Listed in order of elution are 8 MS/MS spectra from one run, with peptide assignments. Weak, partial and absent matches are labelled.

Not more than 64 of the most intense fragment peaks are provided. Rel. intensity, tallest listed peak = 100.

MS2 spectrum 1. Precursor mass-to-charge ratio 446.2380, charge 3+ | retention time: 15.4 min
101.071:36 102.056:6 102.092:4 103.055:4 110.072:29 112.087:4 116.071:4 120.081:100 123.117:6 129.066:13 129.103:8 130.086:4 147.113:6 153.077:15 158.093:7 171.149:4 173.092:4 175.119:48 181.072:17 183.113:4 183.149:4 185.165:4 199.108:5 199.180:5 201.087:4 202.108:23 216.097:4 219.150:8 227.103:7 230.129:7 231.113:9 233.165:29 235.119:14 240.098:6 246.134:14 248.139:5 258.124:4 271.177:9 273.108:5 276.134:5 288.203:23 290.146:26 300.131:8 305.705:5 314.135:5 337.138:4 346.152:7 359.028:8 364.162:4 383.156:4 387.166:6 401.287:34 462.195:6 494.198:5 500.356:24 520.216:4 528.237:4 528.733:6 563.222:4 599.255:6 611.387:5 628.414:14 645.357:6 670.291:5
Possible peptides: {"[Carbamyl]-HPESSQQVILR": 0.35}
Marked peaks: 175.119: y1 | 101.071: immonium Q | 401.287: y3 | 110.072: immonium H | 500.356: y4 | 288.203: y2 | 181.072: b1 | 153.077: a1 | 628.414: y5 | 271.177: y2-NH3 | 158.093: y1-NH3 | 102.056: immonium E | 494.198: b4 | 314.135: int PES | 611.387: y5-NH3 | 112.087: immonium R-NH3 | 563.222: b5-H2O

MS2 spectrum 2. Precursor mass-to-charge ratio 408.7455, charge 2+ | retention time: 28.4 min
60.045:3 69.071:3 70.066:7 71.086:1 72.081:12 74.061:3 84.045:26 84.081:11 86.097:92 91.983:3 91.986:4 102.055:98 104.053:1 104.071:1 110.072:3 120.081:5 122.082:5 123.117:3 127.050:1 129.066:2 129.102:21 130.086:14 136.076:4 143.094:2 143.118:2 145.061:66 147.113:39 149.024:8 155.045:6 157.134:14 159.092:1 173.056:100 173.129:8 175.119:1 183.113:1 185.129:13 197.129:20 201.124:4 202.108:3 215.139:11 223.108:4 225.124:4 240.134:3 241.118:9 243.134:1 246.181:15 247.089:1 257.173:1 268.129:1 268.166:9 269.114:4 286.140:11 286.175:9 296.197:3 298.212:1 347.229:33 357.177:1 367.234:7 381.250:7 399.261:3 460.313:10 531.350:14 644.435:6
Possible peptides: {"[Carbamyl]-ELAITVK": 0.90}
Modifications: carbamylation on the N-terminus | Chemical formula: C36H65N9O12
Marked peaks: 173.056: b1 | 102.055: immonium E | 86.097: immonium L/I | 145.061: a1 | 147.113: y1 | 347.229: y3 | 84.045: immonium E-H2O | 129.102: y1-H2O | 197.129: int IT-H2O | 246.181: y2 | 157.134: int LA-CO | 531.350: y5 | 130.086: y1-NH3 | 185.129: int LA | 72.081: immonium V | 286.140: b2 | 84.081: immonium K-NH3 | 215.139: int IT | 460.313: y4 | 268.166: int AIT-H2O | 286.175: int AIT | 173.129: int TV-CO | 644.435: y6 | 201.124: int TV | 399.261: int LAIT | 74.061: immonium T | 357.177: b3 | 183.113: int TV-H2O | 257.173: y5-H2O++ | 298.212: int LAI | 268.129: b2-H2O

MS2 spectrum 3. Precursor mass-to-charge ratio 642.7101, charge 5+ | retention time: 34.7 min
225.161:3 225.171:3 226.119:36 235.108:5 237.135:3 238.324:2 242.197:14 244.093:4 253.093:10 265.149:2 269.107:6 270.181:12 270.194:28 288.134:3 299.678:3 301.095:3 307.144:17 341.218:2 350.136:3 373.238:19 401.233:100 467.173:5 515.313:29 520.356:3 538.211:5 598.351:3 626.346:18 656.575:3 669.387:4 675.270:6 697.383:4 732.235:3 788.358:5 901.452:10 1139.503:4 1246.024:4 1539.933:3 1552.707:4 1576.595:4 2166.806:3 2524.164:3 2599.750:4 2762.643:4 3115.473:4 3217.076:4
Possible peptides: {"RIMPQASFDQLHMVSETVHDVLHAC[Carbamidomethyl]C[Carbamidomethyl]K": 0.90}
Modifications: carbamidomethylation on C25 and carbamidomethylation on C26 | Chemical formula: C136H217N41O41S4
Marked peaks: 401.233: b3 | 226.119: int PQ | 270.194: b2 | 373.238: a3 | 626.346: b5 | 307.144: y2 | 242.197: a2 | 253.093: int HD | 269.107: int HM | 675.270: y5 | 235.108: int SF | 538.211: y4 | 788.358: y6 | 467.173: y3 | 697.383: b6 | 1139.503: y9 | 244.093: int DQ | 669.387: a6 | 598.351: a5 | 350.136: int SFD | 237.135: int VH

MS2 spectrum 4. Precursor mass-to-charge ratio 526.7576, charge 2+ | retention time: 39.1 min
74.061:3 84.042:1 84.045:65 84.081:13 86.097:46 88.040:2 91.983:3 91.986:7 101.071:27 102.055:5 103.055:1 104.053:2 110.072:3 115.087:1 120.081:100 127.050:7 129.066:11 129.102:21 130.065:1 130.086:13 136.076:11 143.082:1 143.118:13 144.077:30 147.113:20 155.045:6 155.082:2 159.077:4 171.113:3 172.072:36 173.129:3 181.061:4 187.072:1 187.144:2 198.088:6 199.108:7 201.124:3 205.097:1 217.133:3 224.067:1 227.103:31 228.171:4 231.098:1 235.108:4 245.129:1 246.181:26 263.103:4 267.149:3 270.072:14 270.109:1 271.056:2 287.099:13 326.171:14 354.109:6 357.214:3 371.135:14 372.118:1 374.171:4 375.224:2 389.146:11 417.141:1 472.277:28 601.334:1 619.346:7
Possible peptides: {"[Carbamyl]-QDFFPEVK": 0.85}
Modifications: carbamylation on the N-terminus | Chemical formula: C49H69N11O15
Marked peaks: 120.081: immonium F | 84.045: immonium E-H2O | 172.072: b1 | 227.103: int PE | 144.077: a1 | 472.277: y4 | 101.071: immonium Q | 246.181: y2 | 129.102: y1-H2O | 147.113: y1 | 326.171: int PEV | 270.072: b2-NH3 | 84.081: immonium K-NH3 | 130.086: y1-NH3 | 287.099: b2 | 619.346: y5 | 199.108: int PE-CO | 102.055: immonium E | 374.171: int FPE | 263.103: int DF | 228.171: y2-H2O | 235.108: int DF-CO | 217.133: int FP-CO | 357.214: y3-H2O | 375.224: y3 | 88.040: immonium D | 245.129: int FP | 417.141: b3-NH3 | 601.334: y5-H2O

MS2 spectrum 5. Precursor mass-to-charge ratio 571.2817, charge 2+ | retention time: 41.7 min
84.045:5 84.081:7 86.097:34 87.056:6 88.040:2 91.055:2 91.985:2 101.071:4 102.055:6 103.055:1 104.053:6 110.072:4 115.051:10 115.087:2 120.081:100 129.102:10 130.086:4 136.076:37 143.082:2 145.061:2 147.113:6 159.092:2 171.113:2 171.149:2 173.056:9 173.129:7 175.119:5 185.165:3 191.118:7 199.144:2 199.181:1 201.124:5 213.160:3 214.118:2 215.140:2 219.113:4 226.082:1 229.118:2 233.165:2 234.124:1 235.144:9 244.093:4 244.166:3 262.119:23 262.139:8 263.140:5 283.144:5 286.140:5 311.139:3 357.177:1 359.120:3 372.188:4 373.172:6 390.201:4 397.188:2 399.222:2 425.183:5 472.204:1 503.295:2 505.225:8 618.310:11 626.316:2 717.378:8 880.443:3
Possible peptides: {"[Carbamyl]-AFYVIDQDK": 0.85}
Modifications: carbamylation on the N-terminus | Chemical formula: C52H76N12O17
Marked peaks: 120.081: immonium F | 136.076: immonium Y | 86.097: immonium L/I | 262.119: b2 | 618.310: y5 | 129.102: y1-H2O | 115.051: b1 | 235.144: int YV-CO | 505.225: y4 | 262.139: y2 | 717.378: y6 | 84.081: immonium K-NH3 | 147.113: y1 | 87.056: a1 | 373.172: y3-NH3 | 84.045: immonium Q-NH3 | 283.144: int FY-CO | 263.140: int YV | 425.183: b3 | 201.124: int ID-CO | 101.071: immonium Q | 372.188: y3-H2O | 244.093: int DQ | 390.201: y3 | 130.086: y1-NH3 | 880.443: y7 | 311.139: int FY | 185.165: int VI-CO | 359.120: int DQD | 213.160: int VI | 229.118: int ID | 397.188: a3 | 88.040: immonium D | 234.124: a2 | 472.204: int IDQD | 357.177: int IDQ

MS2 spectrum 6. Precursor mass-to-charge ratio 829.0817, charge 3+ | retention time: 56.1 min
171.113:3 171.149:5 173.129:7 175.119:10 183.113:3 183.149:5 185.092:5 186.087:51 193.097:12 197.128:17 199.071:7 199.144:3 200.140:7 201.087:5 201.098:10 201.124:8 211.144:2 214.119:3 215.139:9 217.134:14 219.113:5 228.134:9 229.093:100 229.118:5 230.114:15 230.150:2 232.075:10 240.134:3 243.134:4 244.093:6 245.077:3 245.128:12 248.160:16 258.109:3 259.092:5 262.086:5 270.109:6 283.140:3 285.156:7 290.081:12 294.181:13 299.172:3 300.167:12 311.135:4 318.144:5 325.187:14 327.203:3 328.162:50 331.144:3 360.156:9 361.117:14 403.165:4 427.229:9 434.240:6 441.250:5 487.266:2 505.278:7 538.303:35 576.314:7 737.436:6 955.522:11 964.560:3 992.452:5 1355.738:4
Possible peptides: {"[Carbamyl]-GQVVAC[Carbamidomethyl]EIDDEYVNIAKPFFK": 0.40}
Marked peaks: 229.093: b2 | 328.162: b3 | 538.303: y4 | 325.187: y5-NH3++ | 361.117: int AC[Carbamidomethyl]E | 217.134: int PF-CO | 294.181: y2 | 290.081: int C[Carbamidomethyl]E | 245.128: int PF | 300.167: a3 | 232.075: int AC[Carbamidomethyl] | 201.098: a2 | 427.229: b4 | 215.139: int EI-CO | 228.134: int QV | 201.124: int ID-CO | 200.140: int AK | 737.436: y6 | 262.086: int C[Carbamidomethyl]E-CO | 441.250: y3 | 229.118: int ID | 171.149: int VV-CO | 403.165: int C[Carbamidomethyl]EI | 243.134: int EI | 1355.738: y11 | 311.135: b3-NH3 | 214.119: int VN | 331.144: int VAC[Carbamidomethyl] | 964.560: y8 | 245.077: int DE | 299.172: int NIA | 327.203: int QVV | 171.113: int VA | 199.144: int VV

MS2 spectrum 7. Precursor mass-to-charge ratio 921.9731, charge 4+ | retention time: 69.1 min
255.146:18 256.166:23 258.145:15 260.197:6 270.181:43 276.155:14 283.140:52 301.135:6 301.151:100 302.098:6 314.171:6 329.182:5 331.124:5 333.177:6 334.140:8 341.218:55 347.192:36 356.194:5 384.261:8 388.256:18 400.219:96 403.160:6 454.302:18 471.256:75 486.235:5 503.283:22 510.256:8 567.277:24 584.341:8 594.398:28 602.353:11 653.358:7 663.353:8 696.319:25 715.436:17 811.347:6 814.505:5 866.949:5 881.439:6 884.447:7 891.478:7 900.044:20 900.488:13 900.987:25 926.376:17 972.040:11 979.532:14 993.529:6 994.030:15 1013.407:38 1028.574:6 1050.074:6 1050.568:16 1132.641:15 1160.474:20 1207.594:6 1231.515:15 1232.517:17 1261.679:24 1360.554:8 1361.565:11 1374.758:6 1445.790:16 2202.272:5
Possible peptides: {"[Carbamyl]-LVKPLPADKFNTVFGEWILIEAFSDDEGYAEK": 0.85}
Modifications: carbamylation on the N-terminus | Chemical formula: C172H254N38O52
Marked peaks: 1013.407: y9 | 347.192: y3 | 594.398: b5 | 900.987: b16++ 13C | 696.319: y6 | 567.277: y5 | 256.166: b2 | 1160.474: y10 | 926.376: y8 | 1232.517: y11 13C | 258.145: y2-H2O | 1231.515: y11 | 276.155: y2 | 900.488: b16++ | 1361.565: y12 13C | 334.140: int FGE | 384.261: b3 | 510.256: y4 | 1360.554: y12 | 314.171: int IEA | 993.529: b17++ | 302.098: int DEG | 811.347: y7 | 1050.074: b18++ | 329.182: y3-H2O | 486.235: int GEWI

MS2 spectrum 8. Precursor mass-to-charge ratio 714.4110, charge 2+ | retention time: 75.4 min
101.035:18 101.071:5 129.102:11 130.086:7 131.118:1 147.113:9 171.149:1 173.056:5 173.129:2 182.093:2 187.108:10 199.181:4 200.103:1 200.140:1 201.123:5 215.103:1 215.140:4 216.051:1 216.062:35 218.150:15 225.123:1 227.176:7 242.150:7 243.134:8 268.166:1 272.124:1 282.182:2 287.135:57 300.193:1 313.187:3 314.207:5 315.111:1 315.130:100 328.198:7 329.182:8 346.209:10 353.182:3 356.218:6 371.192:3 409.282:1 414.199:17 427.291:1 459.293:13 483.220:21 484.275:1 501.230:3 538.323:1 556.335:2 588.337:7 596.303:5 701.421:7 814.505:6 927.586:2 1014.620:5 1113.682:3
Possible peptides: {"[Carbamyl]-GDVVSILLELQAK": 0.90}
Modifications: carbamylation on the N-terminus | Chemical formula: C63H110N16O21
Marked peaks: 315.130: b3 | 287.135: a3 | 216.062: b2 | 483.220: b5-H2O | 101.035: b1 | 414.199: b4 | 218.150: y2 | 459.293: y4 | 129.102: y1-H2O | 346.209: y3 | 187.108: int VS | 147.113: y1 | 329.182: y3-NH3 | 243.134: int LE | 130.086: y1-NH3 | 227.176: int IL | 588.337: y5 | 328.198: y3-H2O | 242.150: int LQ | 701.421: y6 | 356.218: int LLE | 814.505: y7 | 1014.620: y9 | 596.303: b6-H2O | 201.123: y2-NH3 | 314.207: int SIL | 101.071: immonium Q | 199.181: int IL-CO | 215.140: int LE-CO | 353.182: int ELQ-H2O | 313.187: int LQA | 371.192: int ELQ | 1113.682: y10 | 501.230: b5 | 282.182: int VSI-H2O | 927.586: y8 | 200.140: y2-H2O | 427.291: int SILL | 215.103: int DV | 300.193: int VSI | 200.103: int QA | 484.275: int LELQ | 225.123: int LE-H2O

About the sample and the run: Protease for the digest: trypsin. Spectra from Q Exactive, fragmentation method HCD.